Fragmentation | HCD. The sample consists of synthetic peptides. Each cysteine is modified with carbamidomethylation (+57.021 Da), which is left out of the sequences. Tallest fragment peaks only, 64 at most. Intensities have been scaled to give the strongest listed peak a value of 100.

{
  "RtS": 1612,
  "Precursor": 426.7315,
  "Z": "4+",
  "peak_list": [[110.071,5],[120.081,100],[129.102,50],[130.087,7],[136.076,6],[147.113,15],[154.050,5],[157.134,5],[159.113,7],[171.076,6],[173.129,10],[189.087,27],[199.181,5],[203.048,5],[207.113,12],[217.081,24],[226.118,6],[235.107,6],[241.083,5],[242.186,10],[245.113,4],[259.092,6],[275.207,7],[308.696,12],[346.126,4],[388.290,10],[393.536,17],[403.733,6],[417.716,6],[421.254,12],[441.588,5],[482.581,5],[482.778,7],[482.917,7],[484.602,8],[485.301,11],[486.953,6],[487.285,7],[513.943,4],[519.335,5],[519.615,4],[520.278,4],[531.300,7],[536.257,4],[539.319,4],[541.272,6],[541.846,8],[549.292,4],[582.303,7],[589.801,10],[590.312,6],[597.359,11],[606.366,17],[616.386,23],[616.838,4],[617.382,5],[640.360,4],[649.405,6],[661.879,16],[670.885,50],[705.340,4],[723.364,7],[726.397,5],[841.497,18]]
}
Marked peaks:
F immonium: 120.081
y11++: 670.885
y1-H2O+: 129.102
int. SE-CO: 189.087
int. SE: 217.081
y5+: 616.386
y7+: 841.497
y10++: 606.366
y11-H2O++: 661.879
y1+: 147.113
y5++: 308.696
y7++: 421.254
a2+: 207.113
y8++: 485.301
y10-H2O++: 597.359
y3+: 388.290
int. LK: 242.186
y9++: 541.846
y1-NH3+: 130.087
y2+: 275.207
b2+: 235.107
int. PQ: 226.118
int. EE: 259.092
y4+: 519.335
y12-H2O++: 726.397
int. EE-H2O: 241.083
y13+++: 519.615
int. SEE: 346.126
b9-NH3++: 536.257
Call: FSEEELKPQPMIKK
ID confidence: secure, 99%
Mods: none; Chemical formula: C77H126N18O23S; Mass error: +0.3 ppm; Intensity explained: 70%; Observed mass: 1702.897 Da